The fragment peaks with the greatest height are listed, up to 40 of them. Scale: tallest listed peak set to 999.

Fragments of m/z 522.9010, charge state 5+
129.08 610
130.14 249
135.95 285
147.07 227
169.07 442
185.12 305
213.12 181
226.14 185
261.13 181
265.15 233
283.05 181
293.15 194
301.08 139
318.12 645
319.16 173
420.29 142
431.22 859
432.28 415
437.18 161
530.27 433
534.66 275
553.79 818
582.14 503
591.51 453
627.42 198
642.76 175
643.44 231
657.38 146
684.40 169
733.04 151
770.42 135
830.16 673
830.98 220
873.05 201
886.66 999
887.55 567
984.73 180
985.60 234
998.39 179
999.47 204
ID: YELHNLLDKPQLHGIPVLVLGNK, very high
Modifications: none | Calculated monoisotopic mass: 2609.4693 Da | Measured neutral mass: 2609.469 Da
Annotated peaks:
  129.08 y1-18
  135.95 imm(Y)
  147.07 y1
  261.13 y2
  265.15 a2
  293.15 b2
  301.08 y3-17
  318.12 y3
  420.29 y8^2
  431.22 y4
  530.27 y5
  534.66 b13^3
  553.79 b14^3
  591.51 b15^3
  643.44 y6
  657.38 b5
  733.04 b12^2
  770.42 b6
  830.16 b14^2
  886.66 b15^2
  984.73 b17^2
  998.39 b8

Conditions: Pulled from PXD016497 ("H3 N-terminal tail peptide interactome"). The origin of the sample is Xenopus laevis. Sample conditions: material: egg extract; extract: biotinylated H3.3 N-terminal tail peptide pull-down, streptavidin beads. Proteins were digested with trypsin. Instrument: Orbitrap Fusion (fragmentation by HCD). Fragment m/z values are accurate only to about 0.5.